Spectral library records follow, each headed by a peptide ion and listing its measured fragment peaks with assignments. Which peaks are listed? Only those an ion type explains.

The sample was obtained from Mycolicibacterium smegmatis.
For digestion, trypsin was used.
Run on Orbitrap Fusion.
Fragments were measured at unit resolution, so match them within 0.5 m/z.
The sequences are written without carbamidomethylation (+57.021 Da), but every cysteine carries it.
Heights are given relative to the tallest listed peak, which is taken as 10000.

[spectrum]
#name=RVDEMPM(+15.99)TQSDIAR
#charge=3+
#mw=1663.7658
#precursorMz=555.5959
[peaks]
129.15 : 2413 a1
158.17 : 795 y1-NH3
175.09 : 1708 y1
359.22 : 1562 y3
371.16 : 994 b3
474.23 : 1744 y4
500.32 : 10000 b4
508.70 : 3562 y9-H2O^2+
543.26 : 1240 y5-H2O
561.33 : 2517 y5
631.28 : 7388 b5
632.30 : 2412 b5 isotope
671.33 : 1761 y6-H2O
672.31 : 2964 y6-NH3
689.47 : 1215 y6
790.42 : 2932 y7
791.51 : 1599 y7 isotope
875.41 : 806 b7
Certainty: 98%

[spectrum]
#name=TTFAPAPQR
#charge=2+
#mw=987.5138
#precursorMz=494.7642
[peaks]
157.05 : 1123 y1-H2O
175.16 : 3901 y1 or a2
185.11 : 2554 b2-H2O
203.09 : 4639 b2
284.59 : 1382 y5^2+
332.23 : 2299 b3-H2O
383.18 : 1646 y3-NH3
400.20 : 2837 y3
471.28 : 1781 y4
485.92 : 1251 parent-H2O^2+
568.36 : 10000 y5
569.26 : 1553 y5 isotope
639.35 : 2913 y6
640.33 : 1050 y6 isotope
786.50 : 3684 y7
787.35 : 909 y7 isotope
Certainty: 99%

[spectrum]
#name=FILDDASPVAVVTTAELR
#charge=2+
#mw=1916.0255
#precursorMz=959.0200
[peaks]
175.12 : 2598 y1
233.08 : 7505 a2
261.17 : 4155 b2
288.26 : 4380 y2
417.14 : 803 y3
587.28 : 703 b5-NH3
647.37 : 997 a6
690.41 : 2727 y6
691.47 : 1231 y6 isotope
789.49 : 3367 y7
888.54 : 1556 y8
889.45 : 888 y8 isotope
1155.67 : 10000 y11
1156.71 : 9214 y11 isotope
1242.69 : 3948 y12
1313.76 : 1215 y13
Certainty: 99%

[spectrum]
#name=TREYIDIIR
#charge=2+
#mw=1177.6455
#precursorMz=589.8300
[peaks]
136.13 : 849 imm Y
157.11 : 1233 y1-H2O
175.14 : 7307 y1
271.18 : 1641 y2-NH3
288.20 : 1086 y2
359.25 : 970 a3
370.13 : 1297 b3-NH3
387.18 : 991 b3
401.31 : 6589 y3
402.25 : 950 y3 isotope
516.45 : 1239 y4
629.50 : 1641 y5
778.42 : 10000 b6
779.40 : 2416 b6 isotope
792.54 : 2704 y6
891.52 : 2163 b7
921.58 : 3976 y7
922.56 : 1265 y7 isotope
976.64 : 637 a8
1004.59 : 1309 b8
Certainty: 99%

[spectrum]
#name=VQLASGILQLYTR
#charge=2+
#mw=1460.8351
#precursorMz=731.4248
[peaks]
136.08 : 3573 imm Y
200.13 : 2571 a2
211.16 : 1405 b2-NH3
228.14 : 10000 b2
313.25 : 4738 a3
341.21 : 3584 b3
412.26 : 1882 b4
680.43 : 1341 y5
793.64 : 3623 y6
963.54 : 2956 y8
964.73 : 1365 y8 isotope
1050.61 : 2242 y9
1121.73 : 5589 y10
1122.71 : 2063 y10 isotope
1234.78 : 4635 y11
1235.85 : 2868 y11 isotope
Certainty: 99%